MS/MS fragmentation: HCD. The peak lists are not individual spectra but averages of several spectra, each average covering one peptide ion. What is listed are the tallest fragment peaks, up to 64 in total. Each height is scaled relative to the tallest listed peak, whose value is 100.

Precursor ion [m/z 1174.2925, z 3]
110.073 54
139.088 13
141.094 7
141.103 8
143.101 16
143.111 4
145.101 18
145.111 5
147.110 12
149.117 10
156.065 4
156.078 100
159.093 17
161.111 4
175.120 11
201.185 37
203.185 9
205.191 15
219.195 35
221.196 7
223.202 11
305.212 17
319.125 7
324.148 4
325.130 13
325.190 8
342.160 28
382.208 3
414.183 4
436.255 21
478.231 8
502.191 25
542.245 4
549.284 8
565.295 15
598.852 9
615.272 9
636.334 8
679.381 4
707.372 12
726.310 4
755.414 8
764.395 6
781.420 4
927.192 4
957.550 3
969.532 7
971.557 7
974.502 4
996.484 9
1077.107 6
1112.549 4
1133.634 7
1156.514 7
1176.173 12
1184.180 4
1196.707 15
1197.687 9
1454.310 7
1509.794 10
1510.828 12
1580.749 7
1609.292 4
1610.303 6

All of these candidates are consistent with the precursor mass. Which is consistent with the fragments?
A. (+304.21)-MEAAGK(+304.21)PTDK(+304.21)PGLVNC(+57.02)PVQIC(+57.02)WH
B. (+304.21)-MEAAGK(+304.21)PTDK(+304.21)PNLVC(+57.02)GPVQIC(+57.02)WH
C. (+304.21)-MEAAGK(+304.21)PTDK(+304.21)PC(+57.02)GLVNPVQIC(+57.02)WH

(+304.21)-MEAAGK(+304.21)PTDK(+304.21)PNLVC(+57.02)GPVQIC(+57.02)WH, option B. Count the b and y ions that match: 14 for A, 18 for B and 14 for C.

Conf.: 99%
Identified fragments: 156.08 y1, 110.07 imm H, 342.16 y2, 502.19 y3, 436.26 b1, 305.21 whole tag, 159.09 imm W, 1196.71 b6, 565.30 b2, 707.37 b4, 1509.79 b9, 598.85 b6^2, 996.48 y8, 615.27 y4, 325.19 int PNL, 755.41 b9^2, 636.33 b3, 971.56 b10^2, 1156.51 y9, 1133.63 b13^2, 1077.11 b12^2, 764.40 b5, 726.31 y5-NH3, 679.38 a4, 324.15 y2-H2O, 414.18 int VC(+57.02)GP, 382.21 int GPVQ